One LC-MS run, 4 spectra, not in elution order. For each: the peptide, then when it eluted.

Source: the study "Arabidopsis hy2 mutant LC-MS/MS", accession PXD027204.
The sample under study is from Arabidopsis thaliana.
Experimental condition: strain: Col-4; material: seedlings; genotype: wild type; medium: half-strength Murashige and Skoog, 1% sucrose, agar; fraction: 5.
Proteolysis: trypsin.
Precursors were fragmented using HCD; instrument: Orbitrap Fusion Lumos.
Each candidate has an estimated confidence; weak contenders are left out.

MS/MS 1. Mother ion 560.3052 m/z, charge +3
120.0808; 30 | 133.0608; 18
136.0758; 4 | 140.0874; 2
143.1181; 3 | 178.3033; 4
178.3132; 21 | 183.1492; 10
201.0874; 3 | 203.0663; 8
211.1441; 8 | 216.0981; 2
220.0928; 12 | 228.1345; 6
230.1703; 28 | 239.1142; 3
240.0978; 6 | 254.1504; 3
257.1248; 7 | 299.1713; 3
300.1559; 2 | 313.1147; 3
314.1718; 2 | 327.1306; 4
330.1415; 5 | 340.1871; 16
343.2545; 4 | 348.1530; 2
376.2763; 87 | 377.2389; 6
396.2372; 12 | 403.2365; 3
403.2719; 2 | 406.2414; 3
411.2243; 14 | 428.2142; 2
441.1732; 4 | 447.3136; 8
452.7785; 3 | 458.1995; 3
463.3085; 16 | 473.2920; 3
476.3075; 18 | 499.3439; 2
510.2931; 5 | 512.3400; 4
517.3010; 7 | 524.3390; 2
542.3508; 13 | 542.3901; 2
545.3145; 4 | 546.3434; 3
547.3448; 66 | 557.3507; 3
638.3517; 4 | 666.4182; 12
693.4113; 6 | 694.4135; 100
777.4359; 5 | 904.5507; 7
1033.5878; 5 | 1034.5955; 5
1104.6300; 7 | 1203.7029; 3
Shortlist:
1. (+229.16)-FVAFPIEAVQQSN (firm)
Ion assignments:
120.0808; 30 [F immonium] | 133.0608; 18 [y1]
136.0758; 4 [none] | 140.0874; 2 [none]
143.1181; 3 [none] | 178.3033; 4 [none]
178.3132; 21 [none] | 183.1492; 10 [int(PI-28)]
201.0874; 3 [int(EA)] | 203.0663; 8 [y2-17]
211.1441; 8 [int(PI)] | 216.0981; 2 [int(QS)]
220.0928; 12 [y2] | 228.1345; 6 [int(VQ)]
230.1703; 28 [cleaved tag] | 239.1142; 3 [none]
240.0978; 6 [none] | 254.1504; 3 [none]
257.1248; 7 [int(QQ)] | 299.1713; 3 [int(AVQ)]
300.1559; 2 [int(EAV)] | 313.1147; 3 [none]
314.1718; 2 [int(IEA)] | 327.1306; 4 [none]
330.1415; 5 [y3-18] | 340.1871; 16 [int(PIE)]
343.2545; 4 [none] | 348.1530; 2 [y3]
376.2763; 87 [none] | 377.2389; 6 [b1]
396.2372; 12 [none] | 403.2365; 3 [none]
403.2719; 2 [none] | 406.2414; 3 [none]
411.2243; 14 [int(PIEA)] | 428.2142; 2 [int(EAVQ)]
441.1732; 4 [none] | 447.3136; 8 [none]
452.7785; 3 [none] | 458.1995; 3 [y4-18]
463.3085; 16 [none] | 473.2920; 3 [none]
476.3075; 18 [b2] | 499.3439; 2 [none]
510.2931; 5 [int(PIEAV)] | 512.3400; 4 [none]
517.3010; 7 [none] | 524.3390; 2 [none]
542.3508; 13 [none] | 542.3901; 2 [none]
545.3145; 4 [none] | 546.3434; 3 [none]
547.3448; 66 [b3] | 557.3507; 3 [none]
638.3517; 4 [int(PIEAVQ)] | 666.4182; 12 [a4]
693.4113; 6 [none] | 694.4135; 100 [b4]
777.4359; 5 [none] | 904.5507; 7 [b6]
1033.5878; 5 [b7] | 1034.5955; 5 [b7 13C]
1104.6300; 7 [b8] | 1203.7029; 3 [b9]
Retention time: 97.2 min

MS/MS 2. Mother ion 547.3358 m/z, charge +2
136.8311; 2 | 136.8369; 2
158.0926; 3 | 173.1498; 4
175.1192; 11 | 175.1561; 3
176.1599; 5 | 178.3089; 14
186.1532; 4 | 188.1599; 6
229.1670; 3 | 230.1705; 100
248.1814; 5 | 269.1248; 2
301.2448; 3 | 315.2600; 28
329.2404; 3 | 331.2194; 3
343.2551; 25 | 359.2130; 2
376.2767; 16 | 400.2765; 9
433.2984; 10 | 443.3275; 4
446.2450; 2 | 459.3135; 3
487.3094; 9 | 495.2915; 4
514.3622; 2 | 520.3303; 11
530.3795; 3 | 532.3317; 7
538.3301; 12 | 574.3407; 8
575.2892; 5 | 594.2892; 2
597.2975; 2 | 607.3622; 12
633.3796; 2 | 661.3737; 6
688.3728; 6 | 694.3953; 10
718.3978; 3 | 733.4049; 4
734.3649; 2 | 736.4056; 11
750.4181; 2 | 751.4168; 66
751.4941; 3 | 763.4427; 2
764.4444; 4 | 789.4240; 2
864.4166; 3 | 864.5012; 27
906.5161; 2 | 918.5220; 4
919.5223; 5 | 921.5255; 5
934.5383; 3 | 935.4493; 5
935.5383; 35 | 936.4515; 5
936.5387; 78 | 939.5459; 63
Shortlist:
1. (+229.16)-IGSSSGK(+229.16) (firm)
Ion assignments:
136.8311; 2 [none] | 136.8369; 2 [none]
158.0926; 3 [none] | 173.1498; 4 [none]
175.1192; 11 [none] | 175.1561; 3 [none]
176.1599; 5 [none] | 178.3089; 14 [none]
186.1532; 4 [none] | 188.1599; 6 [none]
229.1670; 3 [none] | 230.1705; 100 [cleaved tag]
248.1814; 5 [none] | 269.1248; 2 [none]
301.2448; 3 [none] | 315.2600; 28 [a1]
329.2404; 3 [none] | 331.2194; 3 [none]
343.2551; 25 [b1] | 359.2130; 2 [none]
376.2767; 16 [y1] | 400.2765; 9 [b2]
433.2984; 10 [y2] | 443.3275; 4 [none]
446.2450; 2 [none] | 459.3135; 3 [a3]
487.3094; 9 [b3] | 495.2915; 4 [none]
514.3622; 2 [none] | 520.3303; 11 [y3]
530.3795; 3 [none] | 532.3317; 7 [none]
538.3301; 12 [precursor-18(2+)] | 574.3407; 8 [b4]
575.2892; 5 [none] | 594.2892; 2 [none]
597.2975; 2 [none] | 607.3622; 12 [y4]
633.3796; 2 [a5] | 661.3737; 6 [b5]
688.3728; 6 [none] | 694.3953; 10 [y5]
718.3978; 3 [b6] | 733.4049; 4 [y6-18]
734.3649; 2 [none] | 736.4056; 11 [none]
750.4181; 2 [none] | 751.4168; 66 [y6]
751.4941; 3 [none] | 763.4427; 2 [none]
764.4444; 4 [none] | 789.4240; 2 [none]
864.4166; 3 [none] | 864.5012; 27 [none]
906.5161; 2 [none] | 918.5220; 4 [none]
919.5223; 5 [none] | 921.5255; 5 [none]
934.5383; 3 [none] | 935.4493; 5 [none]
935.5383; 35 [none] | 936.4515; 5 [none]
936.5387; 78 [none] | 939.5459; 63 [none]
Retention time: 19.9 min

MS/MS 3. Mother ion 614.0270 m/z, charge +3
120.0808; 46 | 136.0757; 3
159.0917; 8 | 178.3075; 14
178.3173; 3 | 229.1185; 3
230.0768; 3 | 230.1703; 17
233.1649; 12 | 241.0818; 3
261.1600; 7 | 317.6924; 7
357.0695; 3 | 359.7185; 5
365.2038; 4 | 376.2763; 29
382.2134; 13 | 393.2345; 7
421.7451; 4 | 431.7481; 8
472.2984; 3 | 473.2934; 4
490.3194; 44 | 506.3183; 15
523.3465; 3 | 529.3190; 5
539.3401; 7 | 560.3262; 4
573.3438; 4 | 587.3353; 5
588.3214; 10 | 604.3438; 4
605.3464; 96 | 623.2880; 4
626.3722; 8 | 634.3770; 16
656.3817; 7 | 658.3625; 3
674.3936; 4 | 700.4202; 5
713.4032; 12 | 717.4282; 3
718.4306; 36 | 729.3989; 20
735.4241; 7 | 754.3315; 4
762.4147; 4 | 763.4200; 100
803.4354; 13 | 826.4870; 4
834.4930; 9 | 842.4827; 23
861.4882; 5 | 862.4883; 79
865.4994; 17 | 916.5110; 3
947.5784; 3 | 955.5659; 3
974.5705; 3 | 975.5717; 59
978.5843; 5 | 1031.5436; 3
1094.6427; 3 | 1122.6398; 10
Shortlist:
1. (+229.16)-YLQEVLFLN(+0.98)NK(+229.16) (firm)
Ion assignments:
120.0808; 46 [F immonium] | 136.0757; 3 [Y immonium]
159.0917; 8 [none] | 178.3075; 14 [none]
178.3173; 3 [none] | 229.1185; 3 [int(EV)]
230.0768; 3 [int(N(+0.98)N)] | 230.1703; 17 [cleaved tag]
233.1649; 12 [int(LF-28)] | 241.0818; 3 [none]
261.1600; 7 [int(LF)] | 317.6924; 7 [none]
357.0695; 3 [none] | 359.7185; 5 [y4(2+)]
365.2038; 4 [none] | 376.2763; 29 [y1]
382.2134; 13 [none] | 393.2345; 7 [b1]
421.7451; 4 [none] | 431.7481; 8 [none]
472.2984; 3 [none] | 473.2934; 4 [y2-17]
490.3194; 44 [y2] | 506.3183; 15 [b2]
523.3465; 3 [none] | 529.3190; 5 [none]
539.3401; 7 [none] | 560.3262; 4 [none]
573.3438; 4 [none] | 587.3353; 5 [y3-18]
588.3214; 10 [y3-17] | 604.3438; 4 [none]
605.3464; 96 [y3] | 623.2880; 4 [none]
626.3722; 8 [none] | 634.3770; 16 [b3]
656.3817; 7 [none] | 658.3625; 3 [none]
674.3936; 4 [none] | 700.4202; 5 [y4-18]
713.4032; 12 [none] | 717.4282; 3 [none]
718.4306; 36 [y4] | 729.3989; 20 [none]
735.4241; 7 [a4] | 754.3315; 4 [none]
762.4147; 4 [none] | 763.4200; 100 [b4]
803.4354; 13 [none] | 826.4870; 4 [none]
834.4930; 9 [a5] | 842.4827; 23 [none]
861.4882; 5 [none] | 862.4883; 79 [b5]
865.4994; 17 [y5] | 916.5110; 3 [none]
947.5784; 3 [a6] | 955.5659; 3 [none]
974.5705; 3 [none] | 975.5717; 59 [b6]
978.5843; 5 [y6] | 1031.5436; 3 [none]
1094.6427; 3 [a7] | 1122.6398; 10 [b7]
Retention time: 98.6 min

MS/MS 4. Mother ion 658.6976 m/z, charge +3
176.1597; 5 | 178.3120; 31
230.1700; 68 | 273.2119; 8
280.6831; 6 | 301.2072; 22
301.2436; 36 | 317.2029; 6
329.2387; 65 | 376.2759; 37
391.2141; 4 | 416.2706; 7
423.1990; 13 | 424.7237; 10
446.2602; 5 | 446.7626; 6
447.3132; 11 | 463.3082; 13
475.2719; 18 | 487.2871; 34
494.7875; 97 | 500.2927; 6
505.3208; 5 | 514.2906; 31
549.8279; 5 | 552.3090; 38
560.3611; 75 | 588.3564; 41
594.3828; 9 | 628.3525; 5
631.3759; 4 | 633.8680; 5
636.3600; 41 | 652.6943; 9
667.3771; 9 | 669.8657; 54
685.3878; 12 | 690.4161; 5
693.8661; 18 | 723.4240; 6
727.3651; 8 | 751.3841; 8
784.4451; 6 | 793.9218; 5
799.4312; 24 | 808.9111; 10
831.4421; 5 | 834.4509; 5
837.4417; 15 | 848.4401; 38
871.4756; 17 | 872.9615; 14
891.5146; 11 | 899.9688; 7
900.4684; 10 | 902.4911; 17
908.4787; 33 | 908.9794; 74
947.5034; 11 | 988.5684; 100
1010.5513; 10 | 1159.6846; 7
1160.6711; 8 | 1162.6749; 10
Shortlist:
1. (+229.16)-ASSIPADRVPDMEK(+229.16) (firm)
Ion assignments:
176.1597; 5 [none] | 178.3120; 31 [none]
230.1700; 68 [cleaved tag] | 273.2119; 8 [a1]
280.6831; 6 [none] | 301.2072; 22 [b1]
301.2436; 36 [none] | 317.2029; 6 [none]
329.2387; 65 [none] | 376.2759; 37 [y1]
391.2141; 4 [none] | 416.2706; 7 [none]
423.1990; 13 [none] | 424.7237; 10 [y5(2+)]
446.2602; 5 [none] | 446.7626; 6 [none]
447.3132; 11 [none] | 463.3082; 13 [none]
475.2719; 18 [b3] | 487.2871; 34 [none]
494.7875; 97 [none] | 500.2927; 6 [none]
505.3208; 5 [y2] | 514.2906; 31 [b8(2+)]
549.8279; 5 [none] | 552.3090; 38 [y7(2+)]
560.3611; 75 [a4] | 588.3564; 41 [b4]
594.3828; 9 [none] | 628.3525; 5 [none]
631.3759; 4 [none] | 633.8680; 5 [none]
636.3600; 41 [y3] | 652.6943; 9 [precursor-18(3+)]
667.3771; 9 [none] | 669.8657; 54 [b11(2+)]
685.3878; 12 [none] | 690.4161; 5 [none]
693.8661; 18 [y10(2+)] | 723.4240; 6 [none]
727.3651; 8 [none] | 751.3841; 8 [y4]
784.4451; 6 [none] | 793.9218; 5 [y12(2+)]
799.4312; 24 [none] | 808.9111; 10 [none]
831.4421; 5 [none] | 834.4509; 5 [none]
837.4417; 15 [y13(2+)] | 848.4401; 38 [y5]
871.4756; 17 [b7] | 872.9615; 14 [none]
891.5146; 11 [none] | 899.9688; 7 [none]
900.4684; 10 [none] | 902.4911; 17 [none]
908.4787; 33 [none] | 908.9794; 74 [none]
947.5034; 11 [y6] | 988.5684; 100 [none]
1010.5513; 10 [b8-17] | 1159.6846; 7 [none]
1160.6711; 8 [none] | 1162.6749; 10 [none]
Retention time: 54.1 min